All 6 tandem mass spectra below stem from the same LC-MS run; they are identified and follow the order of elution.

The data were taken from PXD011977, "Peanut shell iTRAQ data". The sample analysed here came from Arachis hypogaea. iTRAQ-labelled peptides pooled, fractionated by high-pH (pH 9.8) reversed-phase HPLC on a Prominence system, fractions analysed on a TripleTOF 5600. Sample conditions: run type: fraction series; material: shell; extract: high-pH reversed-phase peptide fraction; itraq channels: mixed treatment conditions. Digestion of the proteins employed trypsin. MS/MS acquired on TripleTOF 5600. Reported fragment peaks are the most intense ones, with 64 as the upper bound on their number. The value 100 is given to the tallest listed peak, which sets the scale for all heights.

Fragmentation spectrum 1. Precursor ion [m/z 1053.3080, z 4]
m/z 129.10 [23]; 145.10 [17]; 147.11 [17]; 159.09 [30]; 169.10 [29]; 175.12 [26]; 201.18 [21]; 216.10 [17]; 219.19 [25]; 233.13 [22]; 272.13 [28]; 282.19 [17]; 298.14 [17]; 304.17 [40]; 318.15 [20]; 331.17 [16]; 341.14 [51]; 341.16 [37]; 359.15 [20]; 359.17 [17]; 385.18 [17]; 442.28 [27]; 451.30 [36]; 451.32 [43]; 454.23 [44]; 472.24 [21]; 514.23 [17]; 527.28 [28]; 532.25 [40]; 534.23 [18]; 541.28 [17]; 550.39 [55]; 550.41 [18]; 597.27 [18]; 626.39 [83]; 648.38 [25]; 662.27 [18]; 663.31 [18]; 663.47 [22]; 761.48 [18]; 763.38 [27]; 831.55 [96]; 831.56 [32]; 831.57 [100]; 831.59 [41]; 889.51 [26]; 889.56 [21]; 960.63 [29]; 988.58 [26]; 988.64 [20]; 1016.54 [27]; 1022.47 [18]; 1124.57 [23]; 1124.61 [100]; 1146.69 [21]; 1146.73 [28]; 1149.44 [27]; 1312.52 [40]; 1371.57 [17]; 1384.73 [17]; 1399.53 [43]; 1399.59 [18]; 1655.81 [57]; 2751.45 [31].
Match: [iTRAQ8plex]-HALPSGEGAPYGVDISTGGIANSFTNFVWEPAIVK[iTRAQ8plex]
Confidence: fairly confident, 90%
Modified residues: an iTRAQ 8-plex tag on the N-terminus and an iTRAQ 8-plex tag on K35
Peaks accounted for:
m/z 129.10 [23] "unassigned"; 145.10 [17] "unassigned"; 147.11 [17] "unassigned"; 159.09 [30] "immonium W"; 169.10 [29] "unassigned"; 175.12 [26] "unassigned"; 201.18 [21] "unassigned"; 216.10 [17] "unassigned"; 219.19 [25] "unassigned"; 233.13 [22] "unassigned"; 272.13 [28] "unassigned"; 282.19 [17] "unassigned"; 298.14 [17] "EPA internal"; 304.17 [40] "unassigned"; 318.15 [20] "PYG internal"; 331.17 [16] "unassigned"; 341.14 [51] "unassigned"; 341.16 [37] "unassigned"; 359.15 [20] "unassigned"; 359.17 [17] "unassigned"; 385.18 [17] "unassigned"; 442.28 [27] "b1"; 451.30 [36] "unassigned"; 451.32 [43] "y1"; 454.23 [44] "unassigned"; 472.24 [21] "unassigned"; 514.23 [17] "unassigned"; 527.28 [28] "b8^2"; 532.25 [40] "unassigned"; 534.23 [18] "unassigned"; 541.28 [17] "unassigned"; 550.39 [55] "y2"; 550.41 [18] "unassigned"; 597.27 [18] "unassigned"; 626.39 [83] "b3"; 648.38 [25] "unassigned"; 662.27 [18] "unassigned"; 663.31 [18] "unassigned"; 663.47 [22] "y3"; 761.48 [18] "unassigned"; 763.38 [27] "unassigned"; 831.55 [96] "unassigned"; 831.56 [32] "y5"; 831.57 [100] "unassigned"; 831.59 [41] "unassigned"; 889.51 [26] "unassigned"; 889.56 [21] "unassigned"; 960.63 [29] "unassigned"; 988.58 [26] "unassigned"; 988.64 [20] "unassigned"; 1016.54 [27] "unassigned"; 1022.47 [18] "unassigned"; 1124.57 [23] "unassigned"; 1124.61 [100] "b9"; 1146.69 [21] "y7"; 1146.73 [28] "unassigned"; 1149.44 [27] "unassigned"; 1312.52 [40] "unassigned"; 1371.57 [17] "unassigned"; 1384.73 [17] "b11"; 1399.53 [43] "unassigned"; 1399.59 [18] "unassigned"; 1655.81 [57] "b14"; 2751.45 [31] "y23-18".

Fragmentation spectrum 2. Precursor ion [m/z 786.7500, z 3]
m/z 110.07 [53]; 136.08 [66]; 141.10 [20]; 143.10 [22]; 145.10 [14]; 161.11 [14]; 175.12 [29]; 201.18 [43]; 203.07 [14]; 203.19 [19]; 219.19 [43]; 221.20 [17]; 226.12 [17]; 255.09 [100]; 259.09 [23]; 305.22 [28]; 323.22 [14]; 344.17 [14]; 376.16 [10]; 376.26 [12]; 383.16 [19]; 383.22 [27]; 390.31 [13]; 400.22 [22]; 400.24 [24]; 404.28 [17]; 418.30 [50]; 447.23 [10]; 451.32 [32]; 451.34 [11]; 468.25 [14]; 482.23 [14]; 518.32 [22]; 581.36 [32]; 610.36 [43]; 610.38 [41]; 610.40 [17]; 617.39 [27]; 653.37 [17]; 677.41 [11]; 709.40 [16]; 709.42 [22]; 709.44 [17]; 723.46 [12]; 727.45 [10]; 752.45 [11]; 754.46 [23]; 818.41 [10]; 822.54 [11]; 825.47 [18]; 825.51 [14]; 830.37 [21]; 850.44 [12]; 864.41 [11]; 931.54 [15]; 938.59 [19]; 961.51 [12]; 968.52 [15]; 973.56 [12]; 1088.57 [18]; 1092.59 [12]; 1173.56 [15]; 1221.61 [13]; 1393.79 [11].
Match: [iTRAQ8plex]-IYQLM[Oxidation]DSVDSYIPIPQR
Confidence: confident, 99%
Modified residues: an iTRAQ 8-plex tag on the N-terminus and oxidation on M5
Peaks accounted for:
m/z 110.07 [53] "unassigned"; 136.08 [66] "immonium Y"; 141.10 [20] "unassigned"; 143.10 [22] "unassigned"; 145.10 [14] "unassigned"; 161.11 [14] "unassigned"; 175.12 [29] "y1"; 201.18 [43] "unassigned"; 203.07 [14] "unassigned"; 203.19 [19] "unassigned"; 219.19 [43] "unassigned"; 221.20 [17] "unassigned"; 226.12 [17] "unassigned"; 255.09 [100] "unassigned"; 259.09 [23] "unassigned"; 305.22 [28] "unassigned"; 323.22 [14] "unassigned"; 344.17 [14] "unassigned"; 376.16 [10] "unassigned"; 376.26 [12] "unassigned"; 383.16 [19] "unassigned"; 383.22 [27] "unassigned"; 390.31 [13] "a1"; 400.22 [22] "y3"; 400.24 [24] "unassigned"; 404.28 [17] "unassigned"; 418.30 [50] "b1"; 447.23 [10] "unassigned"; 451.32 [32] "unassigned"; 451.34 [11] "unassigned"; 468.25 [14] "unassigned"; 482.23 [14] "unassigned"; 518.32 [22] "unassigned"; 581.36 [32] "b2"; 610.36 [43] "y5"; 610.38 [41] "unassigned"; 610.40 [17] "unassigned"; 617.39 [27] "unassigned"; 653.37 [17] "unassigned"; 677.41 [11] "unassigned"; 709.40 [16] "unassigned"; 709.42 [22] "b3"; 709.44 [17] "unassigned"; 723.46 [12] "y6"; 727.45 [10] "unassigned"; 752.45 [11] "unassigned"; 754.46 [23] "unassigned"; 818.41 [10] "unassigned"; 822.54 [11] "unassigned"; 825.47 [18] "unassigned"; 825.51 [14] "unassigned"; 830.37 [21] "unassigned"; 850.44 [12] "unassigned"; 864.41 [11] "unassigned"; 931.54 [15] "unassigned"; 938.59 [19] "unassigned"; 961.51 [12] "unassigned"; 968.52 [15] "unassigned"; 973.56 [12] "y8"; 1088.57 [18] "y9"; 1092.59 [12] "unassigned"; 1173.56 [15] "unassigned"; 1221.61 [13] "unassigned"; 1393.79 [11] "unassigned".

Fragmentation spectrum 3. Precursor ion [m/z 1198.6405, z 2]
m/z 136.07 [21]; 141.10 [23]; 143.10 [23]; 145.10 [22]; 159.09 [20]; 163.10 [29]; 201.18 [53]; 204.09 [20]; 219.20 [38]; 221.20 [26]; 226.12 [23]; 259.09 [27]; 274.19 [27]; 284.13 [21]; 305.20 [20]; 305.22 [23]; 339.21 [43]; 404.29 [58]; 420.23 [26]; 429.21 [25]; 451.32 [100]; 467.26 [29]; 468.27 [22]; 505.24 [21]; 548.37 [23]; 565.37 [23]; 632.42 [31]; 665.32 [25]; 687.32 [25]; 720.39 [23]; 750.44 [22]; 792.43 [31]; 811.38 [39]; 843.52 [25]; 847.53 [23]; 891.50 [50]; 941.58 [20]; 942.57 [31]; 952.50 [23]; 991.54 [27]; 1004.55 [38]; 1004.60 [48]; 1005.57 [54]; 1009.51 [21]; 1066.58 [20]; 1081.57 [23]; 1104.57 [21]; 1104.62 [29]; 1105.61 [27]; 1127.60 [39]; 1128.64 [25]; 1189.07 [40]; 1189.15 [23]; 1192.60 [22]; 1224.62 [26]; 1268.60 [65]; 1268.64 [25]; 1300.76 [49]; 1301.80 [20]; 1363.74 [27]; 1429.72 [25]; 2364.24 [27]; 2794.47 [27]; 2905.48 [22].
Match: [iTRAQ8plex]-VSGPVVVADGMAGAAMYELVR
Confidence: fairly confident, 90%
Modified residues: an iTRAQ 8-plex tag on the N-terminus
Peaks accounted for:
m/z 136.07 [21] "immonium Y"; 141.10 [23] "unassigned"; 143.10 [23] "unassigned"; 145.10 [22] "unassigned"; 159.09 [20] "unassigned"; 163.10 [29] "unassigned"; 201.18 [53] "unassigned"; 204.09 [20] "unassigned"; 219.20 [38] "unassigned"; 221.20 [26] "unassigned"; 226.12 [23] "unassigned"; 259.09 [27] "unassigned"; 274.19 [27] "y2"; 284.13 [21] "unassigned"; 305.20 [20] "unassigned"; 305.22 [23] "unassigned"; 339.21 [43] "unassigned"; 404.29 [58] "b1"; 420.23 [26] "unassigned"; 429.21 [25] "unassigned"; 451.32 [100] "unassigned"; 467.26 [29] "unassigned"; 468.27 [22] "unassigned"; 505.24 [21] "unassigned"; 548.37 [23] "unassigned"; 565.37 [23] "unassigned"; 632.42 [31] "unassigned"; 665.32 [25] "unassigned"; 687.32 [25] "unassigned"; 720.39 [23] "unassigned"; 750.44 [22] "unassigned"; 792.43 [31] "unassigned"; 811.38 [39] "unassigned"; 843.52 [25] "b6"; 847.53 [23] "unassigned"; 891.50 [50] "unassigned"; 941.58 [20] "unassigned"; 942.57 [31] "unassigned"; 952.50 [23] "y8"; 991.54 [27] "unassigned"; 1004.55 [38] "unassigned"; 1004.60 [48] "unassigned"; 1005.57 [54] "unassigned"; 1009.51 [21] "y9"; 1066.58 [20] "unassigned"; 1081.57 [23] "unassigned"; 1104.57 [21] "unassigned"; 1104.62 [29] "unassigned"; 1105.61 [27] "unassigned"; 1127.60 [39] "unassigned"; 1128.64 [25] "b9"; 1189.07 [40] "unassigned"; 1189.15 [23] "unassigned"; 1192.60 [22] "unassigned"; 1224.62 [26] "unassigned"; 1268.60 [65] "y12"; 1268.64 [25] "unassigned"; 1300.76 [49] "unassigned"; 1301.80 [20] "unassigned"; 1363.74 [27] "unassigned"; 1429.72 [25] "unassigned"; 2364.24 [27] "unassigned"; 2794.47 [27] "unassigned"; 2905.48 [22] "unassigned".

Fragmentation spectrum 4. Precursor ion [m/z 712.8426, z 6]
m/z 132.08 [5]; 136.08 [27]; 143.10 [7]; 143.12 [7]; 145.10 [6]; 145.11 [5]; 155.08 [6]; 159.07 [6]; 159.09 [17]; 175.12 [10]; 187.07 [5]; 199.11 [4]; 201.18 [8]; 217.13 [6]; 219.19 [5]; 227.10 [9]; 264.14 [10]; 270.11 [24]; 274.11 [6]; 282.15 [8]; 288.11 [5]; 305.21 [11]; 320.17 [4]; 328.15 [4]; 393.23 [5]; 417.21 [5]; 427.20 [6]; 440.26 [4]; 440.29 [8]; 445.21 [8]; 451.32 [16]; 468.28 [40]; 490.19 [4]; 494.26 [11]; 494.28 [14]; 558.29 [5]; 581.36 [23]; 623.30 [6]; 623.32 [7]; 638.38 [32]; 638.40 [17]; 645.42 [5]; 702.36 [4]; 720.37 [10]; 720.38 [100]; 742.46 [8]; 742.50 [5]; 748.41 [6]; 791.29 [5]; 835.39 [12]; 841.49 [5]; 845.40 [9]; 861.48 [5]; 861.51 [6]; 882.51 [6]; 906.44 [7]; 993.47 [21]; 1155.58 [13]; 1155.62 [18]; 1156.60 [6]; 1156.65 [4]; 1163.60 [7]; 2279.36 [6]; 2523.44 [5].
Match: [iTRAQ8plex]-YLGPFSGEPPSYLTGEFPGDYGWDTAGLSADPETFAR
Confidence: fairly confident, 90%
Modified residues: an iTRAQ 8-plex tag on the N-terminus
Peaks accounted for:
m/z 132.08 [5] "unassigned"; 136.08 [27] "immonium Y"; 143.10 [7] "unassigned"; 143.12 [7] "unassigned"; 145.10 [6] "unassigned"; 145.11 [5] "unassigned"; 155.08 [6] "unassigned"; 159.07 [6] "unassigned"; 159.09 [17] "immonium W"; 175.12 [10] "y1"; 187.07 [5] "unassigned"; 199.11 [4] "unassigned"; 201.18 [8] "unassigned"; 217.13 [6] "unassigned"; 219.19 [5] "unassigned"; 227.10 [9] "unassigned"; 264.14 [10] "PPS-18 internal"; 270.11 [24] "PGD internal"; 274.11 [6] "unassigned"; 282.15 [8] "PPS internal"; 288.11 [5] "unassigned"; 305.21 [11] "tag ion"; 320.17 [4] "unassigned"; 328.15 [4] "PET internal"; 393.23 [5] "y3"; 417.21 [5] "unassigned"; 427.20 [6] "unassigned"; 440.26 [4] "unassigned"; 440.29 [8] "a1"; 445.21 [8] "y8-17^2"; 451.32 [16] "unassigned"; 468.28 [40] "b1"; 490.19 [4] "PGDYG internal"; 494.26 [11] "y4"; 494.28 [14] "unassigned"; 558.29 [5] "PPSYL internal"; 581.36 [23] "b2"; 623.30 [6] "unassigned"; 623.32 [7] "y5"; 638.38 [32] "b3"; 638.40 [17] "unassigned"; 645.42 [5] "unassigned"; 702.36 [4] "y6-18"; 720.37 [10] "y6"; 720.38 [100] "unassigned"; 742.46 [8] "unassigned"; 742.50 [5] "unassigned"; 748.41 [6] "unassigned"; 791.29 [5] "unassigned"; 835.39 [12] "y7"; 841.49 [5] "unassigned"; 845.40 [9] "unassigned"; 861.48 [5] "unassigned"; 861.51 [6] "unassigned"; 882.51 [6] "b5"; 906.44 [7] "y8"; 993.47 [21] "y9"; 1155.58 [13] "b8"; 1155.62 [18] "unassigned"; 1156.60 [6] "unassigned"; 1156.65 [4] "unassigned"; 1163.60 [7] "unassigned"; 2279.36 [6] "unassigned"; 2523.44 [5] "unassigned".

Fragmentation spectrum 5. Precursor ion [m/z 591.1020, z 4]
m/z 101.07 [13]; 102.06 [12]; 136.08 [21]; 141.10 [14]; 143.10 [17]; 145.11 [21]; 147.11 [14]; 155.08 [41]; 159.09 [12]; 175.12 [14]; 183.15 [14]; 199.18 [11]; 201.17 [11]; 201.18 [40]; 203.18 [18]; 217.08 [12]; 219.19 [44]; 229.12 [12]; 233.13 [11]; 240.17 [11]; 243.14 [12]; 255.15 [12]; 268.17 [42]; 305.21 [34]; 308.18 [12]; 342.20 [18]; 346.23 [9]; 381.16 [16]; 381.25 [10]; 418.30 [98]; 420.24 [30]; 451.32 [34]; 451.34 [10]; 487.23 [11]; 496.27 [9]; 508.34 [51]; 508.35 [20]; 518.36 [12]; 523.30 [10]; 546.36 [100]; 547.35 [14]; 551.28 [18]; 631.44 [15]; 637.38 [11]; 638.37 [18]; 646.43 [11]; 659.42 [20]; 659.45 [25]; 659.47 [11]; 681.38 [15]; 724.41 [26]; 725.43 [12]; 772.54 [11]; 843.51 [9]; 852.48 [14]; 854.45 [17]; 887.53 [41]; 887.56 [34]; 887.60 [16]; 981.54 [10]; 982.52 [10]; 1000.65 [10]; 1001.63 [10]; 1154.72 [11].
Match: [iTRAQ8plex]-IQLLDLPGIIEGASEGK[iTRAQ8plex]
Confidence: confident, 99%
Modified residues: an iTRAQ 8-plex tag on the N-terminus and an iTRAQ 8-plex tag on K17
Peaks accounted for:
m/z 101.07 [13] "immonium Q"; 102.06 [12] "immonium E"; 136.08 [21] "unassigned"; 141.10 [14] "unassigned"; 143.10 [17] "unassigned"; 145.11 [21] "unassigned"; 147.11 [14] "unassigned"; 155.08 [41] "unassigned"; 159.09 [12] "unassigned"; 175.12 [14] "unassigned"; 183.15 [14] "unassigned"; 199.18 [11] "unassigned"; 201.17 [11] "unassigned"; 201.18 [40] "unassigned"; 203.18 [18] "unassigned"; 217.08 [12] "unassigned"; 219.19 [44] "unassigned"; 229.12 [12] "unassigned"; 233.13 [11] "unassigned"; 240.17 [11] "unassigned"; 243.14 [12] "unassigned"; 255.15 [12] "unassigned"; 268.17 [42] "LPG internal"; 305.21 [34] "unassigned"; 308.18 [12] "unassigned"; 342.20 [18] "LLD internal"; 346.23 [9] "unassigned"; 381.16 [16] "unassigned"; 381.25 [10] "LPGI internal"; 418.30 [98] "b1"; 420.24 [30] "unassigned"; 451.32 [34] "y1"; 451.34 [10] "unassigned"; 487.23 [11] "unassigned"; 496.27 [9] "unassigned"; 508.34 [51] "y2"; 508.35 [20] "unassigned"; 518.36 [12] "a2"; 523.30 [10] "unassigned"; 546.36 [100] "b2"; 547.35 [14] "unassigned"; 551.28 [18] "unassigned"; 631.44 [15] "a3"; 637.38 [11] "y3"; 638.37 [18] "unassigned"; 646.43 [11] "unassigned"; 659.42 [20] "unassigned"; 659.45 [25] "b3"; 659.47 [11] "unassigned"; 681.38 [15] "y11^2"; 724.41 [26] "y4"; 725.43 [12] "unassigned"; 772.54 [11] "unassigned"; 843.51 [9] "unassigned"; 852.48 [14] "y6"; 854.45 [17] "unassigned"; 887.53 [41] "unassigned"; 887.56 [34] "b5"; 887.60 [16] "unassigned"; 981.54 [10] "unassigned"; 982.52 [10] "unassigned"; 1000.65 [10] "b6"; 1001.63 [10] "unassigned"; 1154.72 [11] "b8".

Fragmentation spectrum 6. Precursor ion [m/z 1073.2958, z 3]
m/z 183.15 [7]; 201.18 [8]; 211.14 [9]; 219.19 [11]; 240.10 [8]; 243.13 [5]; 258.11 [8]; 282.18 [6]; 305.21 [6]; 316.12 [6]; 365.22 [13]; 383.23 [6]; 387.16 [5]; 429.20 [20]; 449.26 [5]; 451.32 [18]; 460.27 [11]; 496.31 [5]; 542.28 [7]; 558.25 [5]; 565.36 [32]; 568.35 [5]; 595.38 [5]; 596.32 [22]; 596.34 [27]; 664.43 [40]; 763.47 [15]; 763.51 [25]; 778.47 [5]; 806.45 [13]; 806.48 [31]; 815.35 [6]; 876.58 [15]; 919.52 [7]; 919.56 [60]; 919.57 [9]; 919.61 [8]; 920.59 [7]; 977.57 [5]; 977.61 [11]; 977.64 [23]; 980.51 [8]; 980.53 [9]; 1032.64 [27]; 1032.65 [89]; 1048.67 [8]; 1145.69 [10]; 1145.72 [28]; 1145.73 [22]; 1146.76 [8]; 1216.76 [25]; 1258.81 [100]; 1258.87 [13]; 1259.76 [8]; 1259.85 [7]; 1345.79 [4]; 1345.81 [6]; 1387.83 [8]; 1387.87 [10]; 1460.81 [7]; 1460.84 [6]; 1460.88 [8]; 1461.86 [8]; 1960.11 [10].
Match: [iTRAQ8plex]-SGFPILIIAEDIEQEPLATLVVNK[iTRAQ8plex]
Confidence: confident, 99%
Modified residues: an iTRAQ 8-plex tag on the N-terminus and an iTRAQ 8-plex tag on K24
Peaks accounted for:
m/z 183.15 [7] "PI-28 internal"; 201.18 [8] "unassigned"; 211.14 [9] "PI internal"; 219.19 [11] "unassigned"; 240.10 [8] "EQ-18 internal"; 243.13 [5] "IE internal"; 258.11 [8] "EQ internal"; 282.18 [6] "PLA internal"; 305.21 [6] "tag ion"; 316.12 [6] "AED internal"; 365.22 [13] "unassigned"; 383.23 [6] "unassigned"; 387.16 [5] "unassigned"; 429.20 [20] "unassigned"; 449.26 [5] "b2"; 451.32 [18] "y1"; 460.27 [11] "unassigned"; 496.31 [5] "unassigned"; 542.28 [7] "unassigned"; 558.25 [5] "unassigned"; 565.36 [32] "y2"; 568.35 [5] "a3"; 595.38 [5] "unassigned"; 596.32 [22] "unassigned"; 596.34 [27] "b3"; 664.43 [40] "y3"; 763.47 [15] "unassigned"; 763.51 [25] "y4"; 778.47 [5] "unassigned"; 806.45 [13] "unassigned"; 806.48 [31] "b5"; 815.35 [6] "unassigned"; 876.58 [15] "y5"; 919.52 [7] "unassigned"; 919.56 [60] "b6"; 919.57 [9] "unassigned"; 919.61 [8] "unassigned"; 920.59 [7] "unassigned"; 977.57 [5] "unassigned"; 977.61 [11] "unassigned"; 977.64 [23] "y6"; 980.51 [8] "unassigned"; 980.53 [9] "unassigned"; 1032.64 [27] "b7"; 1032.65 [89] "unassigned"; 1048.67 [8] "y7"; 1145.69 [10] "unassigned"; 1145.72 [28] "b8"; 1145.73 [22] "unassigned"; 1146.76 [8] "unassigned"; 1216.76 [25] "b9"; 1258.81 [100] "y9"; 1258.87 [13] "unassigned"; 1259.76 [8] "unassigned"; 1259.85 [7] "unassigned"; 1345.79 [4] "unassigned"; 1345.81 [6] "b10"; 1387.83 [8] "y10"; 1387.87 [10] "unassigned"; 1460.81 [7] "unassigned"; 1460.84 [6] "b11"; 1460.88 [8] "unassigned"; 1461.86 [8] "unassigned"; 1960.11 [10] "unassigned".